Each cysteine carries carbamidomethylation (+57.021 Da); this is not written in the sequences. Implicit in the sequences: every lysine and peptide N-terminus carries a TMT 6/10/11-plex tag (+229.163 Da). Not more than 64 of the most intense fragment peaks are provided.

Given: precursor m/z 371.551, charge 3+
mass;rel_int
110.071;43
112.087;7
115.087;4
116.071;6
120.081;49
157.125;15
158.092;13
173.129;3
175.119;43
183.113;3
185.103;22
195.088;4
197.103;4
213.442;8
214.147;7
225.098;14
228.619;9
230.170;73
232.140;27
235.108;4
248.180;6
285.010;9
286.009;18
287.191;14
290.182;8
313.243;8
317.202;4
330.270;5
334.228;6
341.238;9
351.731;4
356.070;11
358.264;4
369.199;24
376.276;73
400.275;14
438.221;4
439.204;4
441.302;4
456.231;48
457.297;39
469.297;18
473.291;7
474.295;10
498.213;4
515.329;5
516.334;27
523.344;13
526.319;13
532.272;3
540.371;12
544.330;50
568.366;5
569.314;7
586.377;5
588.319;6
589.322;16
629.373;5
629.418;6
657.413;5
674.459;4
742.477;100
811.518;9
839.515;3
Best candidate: GLGSLSHGR
Chance of being right: 0.99
Intensity explained: 49%; Source protein: SAM and SH3 domain-containing protein 1 (SASH1, O94885); Residues whose order the peaks leave open: none
Peak labels: 110.071 = immonium H, 112.087 = immonium R-NH3, 158.092 = y1-NH3, 175.119 = y1, 185.103 = y3++, 228.619 = y4++, 230.170 = intact tag, 232.140 = y2, 287.191 = b1, 369.199 = y3, 400.275 = b2, 438.221 = y4-H2O, 439.204 = y4-NH3, 456.231 = y4, 457.297 = b3, 516.334 = a4, 526.319 = b4-H2O, 544.330 = b4, 569.314 = y5, 629.418 = a5, 657.413 = b5

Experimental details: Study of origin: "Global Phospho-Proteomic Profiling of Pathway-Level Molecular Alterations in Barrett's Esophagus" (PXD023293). The specimen is from Homo sapiens. Experimental condition: material: esophageal biopsy; multiplexed: Barrett's esophagus, paired adjacent normal and non-Barrett's control biopsies. Peptides were produced with trypsin as the protease. Data were collected on Q Exactive HF-X. Fragments with a clear isotope pattern were recalculated as singly charged ions.